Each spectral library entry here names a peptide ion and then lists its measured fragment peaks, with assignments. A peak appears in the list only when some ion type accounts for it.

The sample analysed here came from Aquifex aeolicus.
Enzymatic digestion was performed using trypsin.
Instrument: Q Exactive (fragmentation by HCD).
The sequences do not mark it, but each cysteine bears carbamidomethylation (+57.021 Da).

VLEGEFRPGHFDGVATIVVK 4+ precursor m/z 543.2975
185.165 | 100 = a2+
213.159 | 37 = b2+
228.171 | 6 = y2-H2O+
246.181 | 28 = y2+
345.250 | 12 = y3+
385.243 | 6 = y8-NH3++
442.270 | 5 = y9-H2O++
458.337 | 4 = y4+
559.381 | 6 = y5+
593.324 | 5 = y11++
610.332 | 17 = y17+++
610.664 | 22 = y17+++ iso1
630.416 | 23 = y6+
653.344 | 38 = y18+++
670.372 | 9 = y13++
691.040 | 16 = y19+++
721.350 | 14 = b13++
786.510 | 17 = y8+
821.961 | 11 = y15++
822.464 | 14 = y15++ iso1
847.921 | 9 = b16-H2O++
856.920 | 12 = b16++
901.536 | 33 = y9+
914.985 | 43 = y17++
979.513 | 15 = y18++
1048.605 | 18 = y10+
Confidence: confident

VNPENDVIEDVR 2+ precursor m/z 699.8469
175.119 | 14 = y1+
186.124 | 9 = a2+
197.092 | 14 = b2-NH3+
199.108 | 30 = internal PE-CO
212.103 | 4 = internal NP
214.119 | 45 = b2+
227.102 | 42 = internal PE
274.187 | 100 = y2+
328.187 | 22 = internal DVI
341.147 | 17 = internal NPE
358.161 | 4 = internal IED
389.215 | 10 = y3+
423.188 | 5 = b4-NH3+
456.171 | 24 = internal PEND
518.256 | 24 = y4+
555.244 | 13 = internal PENDV
584.289 | 6 = y10-H2O++
584.781 | 12 = y10-NH3++
593.291 | 99 = y10++
631.341 | 47 = y5+
730.408 | 31 = y6+
942.454 | 6 = y8-NH3+
959.477 | 78 = y8+
1088.525 | 31 = y9+
1167.559 | 4 = y10-H2O+
1185.574 | 92 = y10+
Confidence: confident